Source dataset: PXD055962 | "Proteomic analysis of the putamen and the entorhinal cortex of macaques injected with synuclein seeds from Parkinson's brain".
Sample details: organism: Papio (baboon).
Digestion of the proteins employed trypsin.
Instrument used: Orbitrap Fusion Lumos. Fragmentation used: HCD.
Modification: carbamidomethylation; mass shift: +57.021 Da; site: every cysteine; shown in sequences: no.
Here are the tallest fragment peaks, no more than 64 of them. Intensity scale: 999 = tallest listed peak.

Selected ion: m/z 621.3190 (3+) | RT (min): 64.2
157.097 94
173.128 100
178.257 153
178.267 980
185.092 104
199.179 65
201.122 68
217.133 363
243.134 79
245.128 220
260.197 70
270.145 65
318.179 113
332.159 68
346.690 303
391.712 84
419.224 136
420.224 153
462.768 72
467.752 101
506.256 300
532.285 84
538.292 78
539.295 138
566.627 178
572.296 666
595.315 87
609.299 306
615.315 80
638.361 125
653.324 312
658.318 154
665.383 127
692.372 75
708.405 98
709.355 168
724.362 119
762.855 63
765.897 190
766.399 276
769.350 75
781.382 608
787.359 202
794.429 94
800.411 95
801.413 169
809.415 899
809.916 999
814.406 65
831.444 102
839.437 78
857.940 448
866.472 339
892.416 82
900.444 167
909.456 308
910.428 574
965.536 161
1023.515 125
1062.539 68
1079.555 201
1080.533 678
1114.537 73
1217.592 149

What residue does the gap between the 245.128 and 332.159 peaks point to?
Between the peaks lies a gap of 87.031, matching serine (S), for which the residue mass is 87.032.

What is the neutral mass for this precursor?
Computed: 1860.935 Da. Method: (m/z − 1.00728) × 3.

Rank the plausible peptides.
FPSLSLHGIEGAFSGSGAK
Estimated confidence: 0.99

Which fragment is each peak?
157.097 PS-CO internal
185.092 PS internal
201.122 y2-NH3
217.133 a2
243.134 IE internal
245.128 b2
332.159 b3
391.712 b7++
419.224 y5
420.224 b8++
506.256 y6
572.296 y18+++
609.299 y13++
615.315 p-H2O+++
653.324 y7
709.355 y15++
724.362 y8
765.897 y16++
766.399 y16++ isotope
781.382 y9
800.411 y17-H2O++
809.415 y17++
809.916 y17++ isotope
839.437 b8
857.940 y18++
892.416 y10-H2O
910.428 y10
1023.515 y11
1080.533 y12
1217.592 y13
Apparently also in the isolation window: YGIDEYLELK [z=2] - y2 260.197, y5 665.383, y6 794.429, y7 909.456, y9 1079.555